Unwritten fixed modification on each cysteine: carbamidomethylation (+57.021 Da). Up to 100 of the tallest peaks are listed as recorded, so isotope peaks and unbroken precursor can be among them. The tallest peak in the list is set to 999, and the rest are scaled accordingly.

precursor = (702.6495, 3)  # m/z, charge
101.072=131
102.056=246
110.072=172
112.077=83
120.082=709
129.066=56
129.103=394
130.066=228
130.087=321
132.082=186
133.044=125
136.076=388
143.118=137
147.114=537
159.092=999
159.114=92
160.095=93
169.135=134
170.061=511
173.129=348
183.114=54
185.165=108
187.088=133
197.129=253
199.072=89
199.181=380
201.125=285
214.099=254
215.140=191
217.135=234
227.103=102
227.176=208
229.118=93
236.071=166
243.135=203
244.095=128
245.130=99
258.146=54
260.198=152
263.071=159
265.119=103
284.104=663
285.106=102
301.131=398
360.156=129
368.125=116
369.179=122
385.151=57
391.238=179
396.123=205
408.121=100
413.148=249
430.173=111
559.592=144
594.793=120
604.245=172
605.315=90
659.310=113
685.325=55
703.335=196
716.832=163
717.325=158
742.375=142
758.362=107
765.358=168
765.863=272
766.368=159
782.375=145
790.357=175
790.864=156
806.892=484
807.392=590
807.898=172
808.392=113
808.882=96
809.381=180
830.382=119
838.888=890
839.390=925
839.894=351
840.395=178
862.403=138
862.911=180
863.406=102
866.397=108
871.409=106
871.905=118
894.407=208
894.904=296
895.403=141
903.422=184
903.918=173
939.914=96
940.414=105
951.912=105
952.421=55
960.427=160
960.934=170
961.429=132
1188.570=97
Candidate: WNEPFDETYTREM[Oxidation]PFK
Probability correct: 99%
PTMs: oxidation on M13 | Elemental formula: C96H132N22O30S | Calculated monoisotopic mass: 2104.9200 Da | Backbone bonds with an ion: 9 of 15 | Observed mass: 2104.927 Da | Order taken from the database: T8-M13, P14-F15
Explained peaks: {"147.114": "y1", "391.238": "y3", "1188.570": "y9", "594.793": "y9^2", "659.310": "y10^2", "716.832": "y11^2", "790.357": "y12^2", "838.888": "y13^2", "559.592": "y13^3", "903.422": "y14^2", "960.427": "y15^2", "301.131": "b2", "430.173": "b3", "129.103": "y1-H2O", "130.087": "y1-NH3", "758.362": "y12-CH4SO^2", "806.892": "y13-CH4SO^2", "830.382": "y13-NH3^2", "871.409": "y14-CH4SO^2", "894.407": "y14-H2O^2", "894.904": "y14-NH3^2", "951.912": "y15-NH3^2", "284.104": "b2-NH3", "413.148": "b3-NH3", "360.156": "internal PFD", "102.056": "immonium E", "120.082": "immonium F", "136.076": "immonium Y", "159.092": "immonium W", "160.095": "immonium W M+1", "285.106": "b2-NH3 M+1", "790.864": "y12^2 M+1", "807.392": "y13-CH4SO^2 M+1", "807.898": "y13-CH4SO^2 M+2", "839.390": "y13^2 M+1", "839.894": "y13^2 M+2", "840.395": "y13^2 M+3", "871.905": "y14-CH4SO^2 M+1", "895.403": "y14-NH3^2 M+1", "903.918": "y14^2 M+1", "952.421": "y15-NH3^2 M+1", "960.934": "y15^2 M+1", "961.429": "y15^2 M+2"}

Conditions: organism=Homo sapiens. Sample conditions: material: colorectal tissue, microdissected cells (FFPE); clinical group: adenoma. The proteins underwent trypsin digestion. Fragmentation method: HCD.